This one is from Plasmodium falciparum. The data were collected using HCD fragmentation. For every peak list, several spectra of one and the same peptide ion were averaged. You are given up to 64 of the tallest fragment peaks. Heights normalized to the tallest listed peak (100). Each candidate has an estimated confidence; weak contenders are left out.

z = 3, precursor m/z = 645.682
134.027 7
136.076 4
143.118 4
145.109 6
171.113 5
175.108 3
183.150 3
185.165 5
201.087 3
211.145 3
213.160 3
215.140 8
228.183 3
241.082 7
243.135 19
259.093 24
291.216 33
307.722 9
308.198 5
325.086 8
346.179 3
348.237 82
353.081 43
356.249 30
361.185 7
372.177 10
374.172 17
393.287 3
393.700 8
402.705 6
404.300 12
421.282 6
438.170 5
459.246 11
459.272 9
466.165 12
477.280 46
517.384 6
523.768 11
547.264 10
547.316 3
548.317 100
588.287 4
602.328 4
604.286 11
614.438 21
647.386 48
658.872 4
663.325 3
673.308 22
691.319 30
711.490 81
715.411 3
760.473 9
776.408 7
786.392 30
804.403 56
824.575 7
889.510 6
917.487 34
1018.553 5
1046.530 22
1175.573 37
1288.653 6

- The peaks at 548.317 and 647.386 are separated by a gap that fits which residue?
  Gap of 99.069 observed, consistent with residue mass 99.068 for valine (V).

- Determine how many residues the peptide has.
  Its length is 15 residues.

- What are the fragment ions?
  * 291.216 = y1 +K[iTRAQ4plex]
* 348.237 = y2 +G
* 477.280 = y3 +E
* 548.317 = y4 +A
* 647.386 = y5 +V
* 760.473 = y6 +L
* 889.510 = y7 +E
* 1018.553 = y8 +E
* 361.185 = b2 +[iTRAQ4plex]-SE
* 547.264 = b3 +W
* 604.286 = b4 +G
* 691.319 = b5 +S
* 804.403 = b6 +L
* 917.487 = b7 +L
* 1046.530 = b8 +E
* 1175.573 = b9 +E
* 1288.653 = b10 +L
* 459.272 = y3-H2O
* 673.308 = b5-H2O
* 786.392 = b6-H2O
* 663.325 = a5
* 776.408 = a6
* 143.118 = int. VA-CO
* 171.113 = int. VA
* 185.165 = int. LV-CO
* 201.087 = int. AE
* 213.160 = int. LV
* 215.140 = int. LE-CO
* 241.082 = int. EE-H2O
* 243.135 = int. LE
* 259.093 = int. EE
* 372.177 = int. LEE
* 145.109 = cleaved tag

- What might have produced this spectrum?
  {"[iTRAQ4plex]-SEWGSLLEELVAEGK[iTRAQ4plex]": 0.99}

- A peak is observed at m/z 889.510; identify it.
  The identity of the m/z 889.510 peak is y7: the last 7 residues (ELVAEGK), charge 1+.